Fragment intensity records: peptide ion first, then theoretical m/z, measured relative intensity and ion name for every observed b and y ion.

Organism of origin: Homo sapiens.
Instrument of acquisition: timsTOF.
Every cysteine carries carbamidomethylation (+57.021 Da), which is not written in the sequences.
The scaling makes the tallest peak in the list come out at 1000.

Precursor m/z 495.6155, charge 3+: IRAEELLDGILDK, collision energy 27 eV
(262.140,381) <y2>
(270.192,217) <b2>
(356.703,539) <b6²⁺>
(375.224,276) <y3>
(413.245,539) <b7²⁺>
(470.272,385) <b4>
(470.759,381) <b8²⁺>
(488.308,154) <y4>
(545.329,388) <y5>
(599.315,1000) <b5>
(660.356,801) <y6>
(686.378,280) <y12²⁺>
(712.399,472) <b6>
(773.440,154) <y7>
(825.483,101) <b7>
(886.524,196) <y8>
(940.510,220) <b8>
(997.531,129) <b9>
(1110.615,168) <b10>

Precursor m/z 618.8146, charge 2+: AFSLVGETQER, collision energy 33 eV
(306.145,667) <b3>
(518.297,518) <b5>
(533.268,241) <y4>
(662.310,1000) <y5>
(719.332,993) <y6>
(818.400,347) <y7>
(931.484,482) <y8>
(1018.516,248) <y9>
(1165.585,610) <y10>

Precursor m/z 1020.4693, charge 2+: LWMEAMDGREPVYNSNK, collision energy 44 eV
(462.231,533) <y4>
(625.294,1000) <y5>
(821.415,697) <y7>
(1163.580,394) <y10>
(1219.523,221) <b10>

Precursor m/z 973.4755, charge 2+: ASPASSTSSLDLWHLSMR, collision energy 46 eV
(414.198,1000) <b5>
(643.334,739) <y5>
(689.310,807) <b8>
(829.414,500) <y6>
(1057.525,693) <y8>
(1117.537,511) <b12>

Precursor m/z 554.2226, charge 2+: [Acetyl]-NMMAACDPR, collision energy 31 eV
(272.172,1000) <y2>
(288.101,181) <b2>
(387.199,220) <y3>
(419.142,223) <b3>
(490.179,255) <b4>
(547.229,149) <y4>
(561.216,92) <b5>
(618.266,579) <y5>
(689.304,681) <y6>
(820.344,621) <y7>
(951.385,99) <y8>